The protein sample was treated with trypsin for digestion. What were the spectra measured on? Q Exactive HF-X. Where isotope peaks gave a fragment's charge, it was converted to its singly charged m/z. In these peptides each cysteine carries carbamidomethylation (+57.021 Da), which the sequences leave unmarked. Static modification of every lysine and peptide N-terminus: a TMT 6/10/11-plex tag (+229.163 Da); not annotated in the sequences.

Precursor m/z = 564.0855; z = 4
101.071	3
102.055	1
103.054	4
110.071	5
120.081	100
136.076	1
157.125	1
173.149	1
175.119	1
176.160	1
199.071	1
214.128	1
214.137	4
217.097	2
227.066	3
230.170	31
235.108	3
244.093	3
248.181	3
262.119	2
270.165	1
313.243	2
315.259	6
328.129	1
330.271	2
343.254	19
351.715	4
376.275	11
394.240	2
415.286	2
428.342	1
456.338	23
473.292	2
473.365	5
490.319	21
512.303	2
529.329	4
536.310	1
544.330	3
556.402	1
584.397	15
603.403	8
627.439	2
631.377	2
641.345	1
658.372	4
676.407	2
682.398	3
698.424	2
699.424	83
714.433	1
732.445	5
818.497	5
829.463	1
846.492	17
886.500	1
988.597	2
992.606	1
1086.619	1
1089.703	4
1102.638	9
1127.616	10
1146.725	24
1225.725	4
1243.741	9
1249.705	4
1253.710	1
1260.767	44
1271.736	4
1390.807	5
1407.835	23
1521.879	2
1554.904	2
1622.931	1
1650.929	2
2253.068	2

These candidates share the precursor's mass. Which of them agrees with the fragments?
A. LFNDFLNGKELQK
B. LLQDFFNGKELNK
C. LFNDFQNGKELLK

B, namely LLQDFFNGKELNK. Looking at matched b and y ions, we get 3 for A, 16 for B and 3 for C.

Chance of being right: 0.99
Marked peaks: 101.071 (Q immonium), 102.055 (E immonium), 120.081 (F immonium), 230.170 (whole tag), 244.093 (internal QD), 262.119 (internal FN), 315.259 (a1), 343.254 (b1), 376.275 (y1), 415.286 (internal GK), 428.342 (a2), 456.338 (b2), 473.292 (y2-NH3), 490.319 (y2), 529.329 (internal NGK), 544.330 (internal GKE), 556.402 (a3), 584.397 (b3), 603.403 (y3), 658.372 (internal NGKE), 682.398 (b4-NH3), 699.424 (b4), 714.433 (y4-H2O), 732.445 (y4), 818.497 (a5), 829.463 (b5-NH3), 846.492 (b5), 1089.703 (y5), 1146.725 (y6), 1243.741 (y7-NH3), 1260.767 (y7), 1390.807 (y8-NH3), 1407.835 (y8), 1521.879 (b9), 1554.904 (y9), 1622.931 (a10), 1650.929 (b10)